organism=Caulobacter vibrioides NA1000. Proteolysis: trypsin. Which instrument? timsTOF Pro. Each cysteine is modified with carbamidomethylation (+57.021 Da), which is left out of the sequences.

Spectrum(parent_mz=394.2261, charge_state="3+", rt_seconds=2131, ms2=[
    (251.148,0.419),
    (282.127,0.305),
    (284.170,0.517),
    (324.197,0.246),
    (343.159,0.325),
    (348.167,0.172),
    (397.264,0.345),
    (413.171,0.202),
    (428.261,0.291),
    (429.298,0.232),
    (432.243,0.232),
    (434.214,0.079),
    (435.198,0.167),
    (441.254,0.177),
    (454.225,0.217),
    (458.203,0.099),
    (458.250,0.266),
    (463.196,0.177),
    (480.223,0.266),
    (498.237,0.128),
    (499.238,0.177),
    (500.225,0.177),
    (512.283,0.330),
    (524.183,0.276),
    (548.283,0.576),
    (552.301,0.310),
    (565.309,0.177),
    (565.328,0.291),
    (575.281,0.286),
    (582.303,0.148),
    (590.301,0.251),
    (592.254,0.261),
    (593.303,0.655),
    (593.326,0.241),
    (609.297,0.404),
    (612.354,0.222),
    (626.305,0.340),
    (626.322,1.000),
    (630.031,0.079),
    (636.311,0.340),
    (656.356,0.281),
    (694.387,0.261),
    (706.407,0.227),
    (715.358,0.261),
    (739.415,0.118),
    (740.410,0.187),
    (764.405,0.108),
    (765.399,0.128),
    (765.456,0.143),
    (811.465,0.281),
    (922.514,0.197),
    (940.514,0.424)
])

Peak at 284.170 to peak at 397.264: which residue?
The difference is 113.094, which corresponds to leucine or isoleucine (L/I), residue mass 113.084.

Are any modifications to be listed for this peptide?
No, none to report.

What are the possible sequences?
GAISLLNDLHK
Confidence in the match: 0.99

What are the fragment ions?
284.17 y2, 343.16 int. LND, 397.26 y3, 480.22 int. NDLH, 512.28 y4, 609.30 y5-NH3, 626.32 y5, 739.42 y6, 922.51 y8-NH3